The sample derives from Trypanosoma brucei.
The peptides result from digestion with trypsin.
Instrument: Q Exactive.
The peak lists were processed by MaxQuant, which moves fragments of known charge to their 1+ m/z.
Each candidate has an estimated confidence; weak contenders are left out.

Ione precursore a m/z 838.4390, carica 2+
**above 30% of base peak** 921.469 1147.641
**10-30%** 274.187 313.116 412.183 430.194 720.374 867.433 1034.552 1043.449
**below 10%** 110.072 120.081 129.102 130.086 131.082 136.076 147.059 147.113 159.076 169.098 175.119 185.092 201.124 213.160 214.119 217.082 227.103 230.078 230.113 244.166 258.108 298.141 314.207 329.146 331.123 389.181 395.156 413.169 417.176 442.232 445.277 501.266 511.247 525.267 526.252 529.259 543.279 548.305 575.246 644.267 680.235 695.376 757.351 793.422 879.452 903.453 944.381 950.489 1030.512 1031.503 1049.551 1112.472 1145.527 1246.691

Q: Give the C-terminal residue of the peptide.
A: Lysine, K.

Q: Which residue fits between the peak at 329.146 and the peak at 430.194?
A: The residue mass of threonine (T) is 101.048, which matches the gap of 101.048.

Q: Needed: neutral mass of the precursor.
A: The calculation (m/z − 1.00728) × 2 returns 1674.863 Da.

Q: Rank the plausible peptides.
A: VNDTVLLPEFGGSSIK (good, 90%)

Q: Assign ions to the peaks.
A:
| m/z | ion |
|---|---|
| 147.113 | y1 +K |
| 548.305 | y6 |
| 695.376 | y7 +F |
| 921.469 | y9 +PE |
| 1034.552 | y10 +L |
| 1147.641 | y11 +L |
| 214.119 | b2 +VN |
| 329.146 | b3 +D |
| 430.194 | b4 +T |
| 529.259 | b5 +V |
| 129.102 | y1-H2O |
| 130.086 | y1-NH3 |
| 903.453 | y9-H2O |
| 412.183 | b4-H2O |
| 413.169 | b4-NH3 |
| 511.247 | b5-H2O |
| 501.266 | a5 |
| 201.124 | internal TV |
| 213.160 | internal VL |
| 217.082 | internal DT |
| 227.103 | internal PE |
| 230.078 | internal ND |
| 313.116 | internal NDT-H2O |
| 314.207 | internal TVL |
| 331.123 | internal NDT |
| 575.246 | internal PEFGGS |
| 120.081 | immonium F |

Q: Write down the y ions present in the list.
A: y1, y6, y7, y9, y10 and y11.